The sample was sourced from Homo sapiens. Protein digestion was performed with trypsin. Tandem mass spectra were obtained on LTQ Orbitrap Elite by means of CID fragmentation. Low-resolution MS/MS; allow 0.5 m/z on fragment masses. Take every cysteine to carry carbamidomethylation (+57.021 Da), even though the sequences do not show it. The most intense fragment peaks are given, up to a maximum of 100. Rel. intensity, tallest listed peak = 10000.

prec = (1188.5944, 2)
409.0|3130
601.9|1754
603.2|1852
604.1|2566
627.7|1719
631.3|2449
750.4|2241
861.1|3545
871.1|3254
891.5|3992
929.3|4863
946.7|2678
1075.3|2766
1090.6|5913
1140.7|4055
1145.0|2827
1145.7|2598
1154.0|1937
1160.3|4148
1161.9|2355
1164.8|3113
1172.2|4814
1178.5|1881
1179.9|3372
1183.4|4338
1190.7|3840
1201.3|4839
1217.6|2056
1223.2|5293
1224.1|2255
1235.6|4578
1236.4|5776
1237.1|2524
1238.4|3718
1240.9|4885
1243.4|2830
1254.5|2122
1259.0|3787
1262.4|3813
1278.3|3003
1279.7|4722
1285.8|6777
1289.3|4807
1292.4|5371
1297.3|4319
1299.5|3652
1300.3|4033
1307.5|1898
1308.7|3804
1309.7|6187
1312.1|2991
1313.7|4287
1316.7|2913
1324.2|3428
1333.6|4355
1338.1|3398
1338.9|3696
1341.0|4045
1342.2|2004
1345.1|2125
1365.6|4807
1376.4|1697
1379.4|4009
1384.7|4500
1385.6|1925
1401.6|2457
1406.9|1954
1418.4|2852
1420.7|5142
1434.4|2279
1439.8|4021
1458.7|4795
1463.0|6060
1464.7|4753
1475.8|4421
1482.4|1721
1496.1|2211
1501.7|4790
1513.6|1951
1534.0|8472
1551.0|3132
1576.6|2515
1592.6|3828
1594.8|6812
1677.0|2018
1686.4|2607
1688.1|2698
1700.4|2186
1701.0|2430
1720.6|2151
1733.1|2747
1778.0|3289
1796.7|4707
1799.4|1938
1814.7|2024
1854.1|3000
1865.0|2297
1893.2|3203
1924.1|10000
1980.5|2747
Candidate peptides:
* [Formyl]-CSLLVLENELNAELGLSGASMK: 30%
Neutral mass: 2375.174 Da
Peak assignments:
y8 750.4
y15 1534.0
b11 1313.7
b12 1384.7
b13 1513.6
parent-H2O²⁺ 1179.9
b12 13C 1385.6